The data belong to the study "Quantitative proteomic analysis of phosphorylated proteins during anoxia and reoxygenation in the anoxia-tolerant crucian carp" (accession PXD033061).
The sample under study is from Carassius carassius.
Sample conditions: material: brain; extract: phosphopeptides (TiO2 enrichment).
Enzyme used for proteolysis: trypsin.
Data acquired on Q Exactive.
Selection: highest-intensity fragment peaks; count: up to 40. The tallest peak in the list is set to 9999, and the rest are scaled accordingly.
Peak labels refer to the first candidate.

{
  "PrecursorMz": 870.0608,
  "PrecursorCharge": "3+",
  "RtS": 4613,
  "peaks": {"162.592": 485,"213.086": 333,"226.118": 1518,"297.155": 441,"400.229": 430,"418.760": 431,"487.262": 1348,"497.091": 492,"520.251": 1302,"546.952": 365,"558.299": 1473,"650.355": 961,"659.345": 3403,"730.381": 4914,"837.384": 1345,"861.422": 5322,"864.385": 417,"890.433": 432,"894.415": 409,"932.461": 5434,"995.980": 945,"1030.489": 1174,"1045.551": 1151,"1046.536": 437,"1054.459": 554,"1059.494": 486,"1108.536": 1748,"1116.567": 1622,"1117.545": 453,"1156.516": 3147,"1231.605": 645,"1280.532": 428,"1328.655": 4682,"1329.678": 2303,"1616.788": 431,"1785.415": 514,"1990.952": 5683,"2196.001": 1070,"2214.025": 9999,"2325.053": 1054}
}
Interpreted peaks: PD internal at 213.09, PQ internal at 226.12, b3 at 297.16, y3 at 400.23, y4 at 487.26, b6-H3PO4 at 520.25, y5 at 558.30, y6 at 659.35, y7 at 730.38, y8 at 861.42, prec-NH3+++ at 864.39, y16++ at 890.43, b9-H3PO4 at 894.42, y9 at 932.46, y18++ at 995.98, y19-H3PO4++ at 1030.49, y10 at 1045.55, b10-H3PO4 at 1054.46, y11 at 1116.57, y21++ at 1156.52, y12 at 1231.61, b11 at 1280.53, y13 at 1328.66, y15 at 1616.79, y18 at 1990.95, y21-H3PO4 at 2214.03
Putative peptide: APQPGS(+79.97)PNYC(+57.02)KPDALAMATASPQR
Assignment confidence: 0.99
PTMs: phosphorylation on S6 and carbamidomethylation on C10 | Formula: C107H171N32O38PS2 | Calculated mass: 2607.1611 Da | Backbone bonds with an ion: 15 of 23 | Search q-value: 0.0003 | Residues whose order the peaks leave open: A1-Q3, P4-S6, P7-N8, C10-K11, P22-R24